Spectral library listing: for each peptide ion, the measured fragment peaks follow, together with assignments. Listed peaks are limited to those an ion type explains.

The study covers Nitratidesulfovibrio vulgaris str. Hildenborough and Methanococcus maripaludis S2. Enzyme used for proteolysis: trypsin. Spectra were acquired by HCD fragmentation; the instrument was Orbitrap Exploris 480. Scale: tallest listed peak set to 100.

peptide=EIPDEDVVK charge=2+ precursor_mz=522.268
BEGIN PEAKS
401.204 : 100 "y_7^2+"
801.401 : 77 "y_7"
215.139 : 73 "a_2"
704.347 : 24 "y_6"
556.226 : 23 "internal-PDEDV"
129.102 : 23 "y_1-H2O"
457.157 : 18 "internal-PDED"
147.113 : 13 "y_1"
589.319 : 13 "y_5"
243.135 : 9 "b_2"
655.294 : 9 "internal-PDEDVV"
102.055 : 7 "a_1"
225.124 : 5 "b_2-H2O"
342.132 : 5 "internal-PDE"
345.252 : 4 "y_3"
213.087 : 4 "internal-PD"
130.087 : 4 "y_1-NH3"
246.181 : 4 "y_2"
460.275 : 3 "y_4"
185.092 : 3 "internal-PD-CO"
END PEAKS
Confidence in the match: secure

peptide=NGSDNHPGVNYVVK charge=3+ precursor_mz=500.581
BEGIN PEAKS
875.501 : 100 "y_8"
438.253 : 59 "y_8^2+"
147.113 : 48 "y_1"
693.346 : 42 "y_13^2+"
621.319 : 40 "y_11^2+"
246.181 : 40 "y_2"
622.356 : 33 "y_5"
136.076 : 29 "imm Y"
110.071 : 26 "imm H"
129.103 : 25 "y_1-H2O"
778.445 : 25 "y_7"
563.803 : 22 "y_10^2+"
664.832 : 22 "y_12^2+"
130.086 : 21 "y_1-NH3"
508.314 : 17 "y_4"
172.072 : 16 "b_2"
630.323 : 15 "internal-PGVNYV"
506.780 : 15 "y_9^2+"
144.077 : 15 "a_2"
612.805 : 15 "y_11-NH3^2+"
345.250 : 13 "y_3"
684.838 : 12 "y_13-NH3^2+"
252.110 : 12 "internal-NH"
531.259 : 10 "internal-PGVNY"
555.289 : 10 "y_10-NH3^2+"
367.137 : 10 "internal-DNH"
605.333 : 9 "y_5-NH3"
END PEAKS
Confidence in the match: secure

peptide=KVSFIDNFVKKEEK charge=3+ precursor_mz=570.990
BEGIN PEAKS
129.103 : 100 "y_1-H2O"
742.397 : 49 "y_12^2+"
791.931 : 24 "y_13^2+"
120.081 : 20 "imm F"
565.313 : 17 "precursor-NH3^3+"
661.391 : 15 "y_5"
1136.592 : 11 "y_9"
760.461 : 10 "y_6"
733.392 : 10 "y_12-H2O^2+"
625.344 : 9 "y_10^2+"
147.113 : 9 "y_1"
783.426 : 8 "y_13-NH3^2+"
533.296 : 8 "y_4"
782.924 : 8 "b_13^2+"
698.879 : 8 "y_11^2+"
276.155 : 8 "y_2"
207.113 : 8 "internal-SF-CO"
511.290 : 8 "y_8^2+"
235.109 : 8 "internal-SF"
690.380 : 7 "b_6"
258.146 : 6 "y_2-H2O"
228.172 : 5 "b_2"
130.087 : 5 "y_1-NH3"
951.509 : 5 "b_8"
END PEAKS
Confidence in the match: secure

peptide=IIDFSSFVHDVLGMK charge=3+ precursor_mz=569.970
BEGIN PEAKS
199.181 : 100 "a_2"
799.418 : 54 "y_7"
741.362 : 45 "y_13^2+"
235.109 : 45 "internal-FS"
898.487 : 29 "y_8"
610.313 : 29 "y_11^2+"
263.104 : 22 "internal-DF"
120.081 : 20 "imm F"
227.176 : 19 "b_2"
1219.620 : 19 "y_11"
335.176 : 19 "y_3"
1132.587 : 18 "y_10"
662.357 : 18 "y_6"
147.113 : 17 "y_1"
1045.556 : 17 "y_9"
684.350 : 17 "y_12^2+ isotope"
566.799 : 16 "y_10^2+"
683.850 : 16 "y_12^2+"
448.263 : 11 "y_4"
797.897 : 10 "y_14^2+"
547.331 : 9 "y_5"
129.103 : 9 "y_1-H2O"
130.087 : 9 "y_1-NH3"
523.284 : 8 "y_9^2+"
400.212 : 8 "y_7^2+"
350.136 : 8 "internal-DFS"
332.127 : 8 "internal-DFS-H2O"
229.120 : 7 "internal-ID"
278.155 : 7 "y_2"
342.205 : 6 "b_3"
END PEAKS
Confidence in the match: secure

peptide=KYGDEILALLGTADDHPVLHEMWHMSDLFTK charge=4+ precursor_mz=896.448
BEGIN PEAKS
129.103 : 100 "y_1-H2O"
890.467 : 61 "b_8"
1234.067 : 59 "y_21^2+"
1003.546 : 55 "b_9"
936.458 : 47 "y_15^2+ isotope"
120.081 : 38 "imm F"
935.963 : 37 "y_15^2+"
110.072 : 36 "imm H"
1290.622 : 33 "y_22^2+"
819.430 : 31 "b_7"
841.419 : 28 "y_7"
978.476 : 28 "y_8"
136.076 : 26 "imm Y"
706.346 : 25 "b_6"
248.162 : 24 "y_2"
147.113 : 22 "y_1"
464.216 : 20 "b_4"
508.318 : 19 "y_4"
763.392 : 17 "b_21^3+"
710.380 : 17 "y_6"
860.754 : 17 "y_22^3+"
489.741 : 17 "y_8^2+"
1155.026 : 16 "y_19^2+"
445.735 : 16 "b_8^2+"
197.130 : 16 "internal-PV"
1116.631 : 16 "b_10"
END PEAKS
Confidence in the match: secure

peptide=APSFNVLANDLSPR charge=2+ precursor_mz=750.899
BEGIN PEAKS
885.482 : 100 "y_8"
772.398 : 65 "y_7"
1098.594 : 43 "y_10"
984.553 : 36 "y_9"
1332.698 : 32 "y_12"
120.081 : 26 "imm F"
701.360 : 22 "y_6"
472.292 : 20 "y_4"
1245.661 : 20 "y_11"
175.120 : 19 "y_1"
169.098 : 18 "b_2"
141.103 : 18 "a_2"
715.379 : 17 "y_13^2+"
616.311 : 15 "b_6"
256.130 : 14 "b_3"
742.381 : 14 "precursor-NH3^2+"
272.173 : 13 "y_2"
517.242 : 13 "b_5"
588.318 : 12 "a_6"
446.205 : 12 "internal-PSFN"
658.355 : 11 "internal-PSFNVL"
END PEAKS
Confidence in the match: secure